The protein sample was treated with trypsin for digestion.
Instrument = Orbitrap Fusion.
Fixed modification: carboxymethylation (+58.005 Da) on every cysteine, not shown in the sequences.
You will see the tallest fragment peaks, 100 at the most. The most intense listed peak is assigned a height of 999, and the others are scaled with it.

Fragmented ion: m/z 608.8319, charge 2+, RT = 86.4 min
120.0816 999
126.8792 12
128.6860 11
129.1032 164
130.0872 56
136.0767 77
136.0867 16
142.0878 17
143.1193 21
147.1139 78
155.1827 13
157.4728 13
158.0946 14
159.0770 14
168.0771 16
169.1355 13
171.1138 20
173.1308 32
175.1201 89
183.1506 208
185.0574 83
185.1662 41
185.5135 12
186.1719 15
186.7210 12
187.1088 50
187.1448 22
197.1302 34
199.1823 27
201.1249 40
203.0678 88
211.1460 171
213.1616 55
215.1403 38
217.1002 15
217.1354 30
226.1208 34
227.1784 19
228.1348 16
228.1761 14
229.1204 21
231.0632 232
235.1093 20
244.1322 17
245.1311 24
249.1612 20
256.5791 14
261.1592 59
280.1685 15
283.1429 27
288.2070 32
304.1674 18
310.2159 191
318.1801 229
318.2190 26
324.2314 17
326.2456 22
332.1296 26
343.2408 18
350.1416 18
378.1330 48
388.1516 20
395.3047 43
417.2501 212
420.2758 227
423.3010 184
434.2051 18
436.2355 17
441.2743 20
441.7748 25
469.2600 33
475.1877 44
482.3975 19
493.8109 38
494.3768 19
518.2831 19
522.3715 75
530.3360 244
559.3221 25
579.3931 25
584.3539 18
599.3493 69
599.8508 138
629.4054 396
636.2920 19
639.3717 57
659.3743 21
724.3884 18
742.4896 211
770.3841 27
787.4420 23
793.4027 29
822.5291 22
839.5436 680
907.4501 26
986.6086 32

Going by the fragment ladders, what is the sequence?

Precursor neutral mass is 1215.649 Da (m/z 608.8319, charge state 2+).

The y ions, taken from the C-terminus, build up from water plus a proton (19.018):
y1 147.1139: +128.0961 = K
y2 261.1592: +114.0453 = N
y3 318.1801: +57.0209 = G
y4 417.2501: +99.0700 = V
y5 530.3360: +113.0859 = L/I
y6 629.4054: +99.0694 = V
y7 742.4896: +113.0842 = L/I
y8 839.5436: +97.0540 = P
y9 986.6086: +147.0650 = F
From: last y ion; to: whole peptide (MH+); difference: 230.05 = perhaps D + D

The b series goes from the N-terminus, and its starting value is a proton (1.007):
b2 231.0632: +230.0559 = perhaps D + D
b3 378.1330: +147.0698 = F
b4 475.1877: +97.0547 = P

So far the sequence reads <gap 230.0559>FPLVLVGNK, with masses in place of the unread parts. Each L may be isoleucine.

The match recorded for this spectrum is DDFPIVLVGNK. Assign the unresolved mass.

- DD: calculated 230.054, observed 230.0559
Its calculated mass is 1215.650 Da, and the precursor gives 1215.649.

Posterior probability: 0.99
What each peak is: 120.0816 imm F, 129.1032 y1-H2O, 130.0872 y1-NH3, 147.1139 y1, 183.1506 internal PI-CO, 185.1662 internal IV-CO, 203.0678 a2, 211.1460 internal PI, 213.1616 internal IV, 217.1354 internal FP-CO, 231.0632 b2, 244.1322 y2-NH3, 245.1311 internal FP, 261.1592 y2, 310.2159 internal PIV, 318.1801 y3, 326.2456 internal IVL, 350.1416 a3, 378.1330 b3, 417.2501 y4, 420.2758 y8^2, 423.3010 internal PIVL, 475.1877 b4, 493.8109 y9^2, 522.3715 internal PIVLV, 530.3360 y5, 579.3931 internal PIVLVG, 629.4054 y6, 742.4896 y7, 839.5436 y8, 986.6086 y9